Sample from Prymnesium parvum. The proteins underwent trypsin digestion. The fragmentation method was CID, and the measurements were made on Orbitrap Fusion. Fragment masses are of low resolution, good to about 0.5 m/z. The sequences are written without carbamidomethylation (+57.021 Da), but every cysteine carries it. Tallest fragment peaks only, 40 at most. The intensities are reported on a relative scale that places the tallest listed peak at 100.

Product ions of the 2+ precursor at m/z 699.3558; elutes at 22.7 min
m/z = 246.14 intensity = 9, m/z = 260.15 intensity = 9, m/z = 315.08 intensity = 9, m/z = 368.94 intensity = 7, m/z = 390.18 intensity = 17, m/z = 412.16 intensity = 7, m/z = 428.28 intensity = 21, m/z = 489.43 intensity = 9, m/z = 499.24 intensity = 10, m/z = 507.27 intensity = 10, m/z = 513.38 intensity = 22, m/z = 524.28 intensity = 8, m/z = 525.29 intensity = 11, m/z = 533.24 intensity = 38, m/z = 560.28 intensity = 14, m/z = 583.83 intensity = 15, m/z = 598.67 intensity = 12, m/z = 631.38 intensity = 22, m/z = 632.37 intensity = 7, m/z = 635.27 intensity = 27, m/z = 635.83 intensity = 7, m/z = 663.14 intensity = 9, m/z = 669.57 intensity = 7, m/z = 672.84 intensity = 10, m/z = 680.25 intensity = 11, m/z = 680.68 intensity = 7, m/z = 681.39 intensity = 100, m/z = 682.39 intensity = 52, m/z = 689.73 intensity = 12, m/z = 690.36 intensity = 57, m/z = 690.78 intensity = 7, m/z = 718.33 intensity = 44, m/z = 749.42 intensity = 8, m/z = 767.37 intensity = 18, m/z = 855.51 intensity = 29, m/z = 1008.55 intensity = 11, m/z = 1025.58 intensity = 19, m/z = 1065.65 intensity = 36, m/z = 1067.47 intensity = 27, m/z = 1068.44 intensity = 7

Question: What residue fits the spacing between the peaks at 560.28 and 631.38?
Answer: They sit 71.10 apart, and that matches alanine (A) (residue mass 71.04).

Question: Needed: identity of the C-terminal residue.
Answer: Arginine, R.

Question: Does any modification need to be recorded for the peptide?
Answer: Modifications to report: none.

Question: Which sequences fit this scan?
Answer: SGSTPLHSAAVTNR
ID confidence: confident, 99%

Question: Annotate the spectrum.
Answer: 315.08 = b4-H2O+ | 390.18 = y3+ | 412.16 = b5-H2O+ | 428.28 = y8++ | 489.43 = y4+ | 524.28 = y10-H2O++ | 525.29 = b6-H2O+ | 533.24 = y10++ | 560.28 = y5+ | 583.83 = y11++ | 631.38 = y6+ | 632.37 = y6+ iso1 | 680.25 = b7+ | 690.36 = precursor-H2O++ | 718.33 = y7+ | 749.42 = b8-H2O+ | 767.37 = b8+ | 855.51 = y8+ | 1008.55 = b11+ | 1065.65 = y10+

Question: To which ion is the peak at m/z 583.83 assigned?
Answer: m/z 583.83 is labelled y11++, which refers to the last 11 residues (TPLHSAAVTNR), charge 2+.

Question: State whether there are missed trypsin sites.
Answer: No missed cleavages.

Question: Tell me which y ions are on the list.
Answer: y3, y4, y5, y6, y7, y8, y10 and y11.